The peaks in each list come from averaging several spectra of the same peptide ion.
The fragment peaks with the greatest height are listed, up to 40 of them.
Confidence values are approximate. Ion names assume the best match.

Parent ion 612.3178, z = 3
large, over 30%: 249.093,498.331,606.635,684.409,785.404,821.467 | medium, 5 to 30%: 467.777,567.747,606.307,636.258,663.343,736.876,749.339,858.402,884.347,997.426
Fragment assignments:
| m/z | ion |
|---|---|
| 498.33 | y4 |
| 684.41 | y5 |
| 821.47 | y6 |
| 467.78 | y7++ |
| 663.34 | y10++ |
| 736.88 | y11++ |
| 785.40 | y12++ |
| 249.09 | b2-NH3 |
| 884.35 | b7-NH3 |
| 997.43 | b8-NH3 |
| 567.75 | b9-NH3++ |
| 606.31 | precursor-H2O+++ |
| 606.64 | precursor-NH3+++ |
| 636.26 | internal PFFED |
| 749.34 | internal PFFEDI |
Top candidate: QHPFFEDIHWPLIR
Estimated confidence: almost certain
PTMs: none
Intensity explained: 98%

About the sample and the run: Sampled organism(s): Zea mays. Method used for fragmentation: CID.